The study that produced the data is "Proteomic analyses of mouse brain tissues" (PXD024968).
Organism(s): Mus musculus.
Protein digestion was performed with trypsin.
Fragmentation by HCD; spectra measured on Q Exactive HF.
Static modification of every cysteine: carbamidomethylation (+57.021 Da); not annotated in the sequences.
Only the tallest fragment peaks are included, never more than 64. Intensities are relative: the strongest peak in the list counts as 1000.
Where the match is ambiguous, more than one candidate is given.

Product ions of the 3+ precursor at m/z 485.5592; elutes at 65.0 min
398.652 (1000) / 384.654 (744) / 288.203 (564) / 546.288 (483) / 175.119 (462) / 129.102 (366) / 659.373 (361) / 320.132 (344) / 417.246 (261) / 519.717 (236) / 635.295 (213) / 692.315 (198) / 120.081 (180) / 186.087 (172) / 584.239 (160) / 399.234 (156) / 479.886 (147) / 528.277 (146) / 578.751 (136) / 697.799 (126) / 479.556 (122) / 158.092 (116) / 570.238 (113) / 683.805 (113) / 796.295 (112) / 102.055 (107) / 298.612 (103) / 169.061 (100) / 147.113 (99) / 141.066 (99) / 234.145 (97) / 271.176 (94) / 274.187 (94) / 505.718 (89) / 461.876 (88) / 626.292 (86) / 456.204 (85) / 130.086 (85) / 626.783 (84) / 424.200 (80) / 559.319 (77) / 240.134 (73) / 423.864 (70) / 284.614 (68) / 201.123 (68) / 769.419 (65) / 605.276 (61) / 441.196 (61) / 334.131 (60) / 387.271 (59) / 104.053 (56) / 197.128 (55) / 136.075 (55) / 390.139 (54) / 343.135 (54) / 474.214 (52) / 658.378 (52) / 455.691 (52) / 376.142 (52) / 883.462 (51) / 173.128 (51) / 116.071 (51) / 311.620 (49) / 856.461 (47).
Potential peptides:
1. ANLMQAEIEELR + a calcium ion in place of two protons (+37.947 Da) (site open) - 0.90
Organism: Mus musculus | Precursor neutral mass: 1453.656 Da
Interpreted peaks: E immonium at 102.055 | M immonium at 104.053 | a2+ at 158.092 | b2-NH3+ at 169.061 | y1+ at 175.119 | b2+ at 186.087 | a3+ at 271.176 | y2+ at 288.203 | y3-H2O+ at 399.234 | y3+ at 417.246 | y10+++ at 423.864 | y10+++ isotope at 424.200 | y11+++ at 461.876 | precursor-H2O+++ at 479.556 | precursor-NH3+++ at 479.886 | y4-H2O+ at 528.277 | y4+ at 546.288 | y9-NH3++ at 570.238 | y9++ at 578.751 | y10-H2O++ at 626.292 | y10-NH3++ at 626.783 | y10++ at 635.295 | y5+ at 659.373 | y11-NH3++ at 683.805 | y11++ at 692.315 | b7+ at 796.295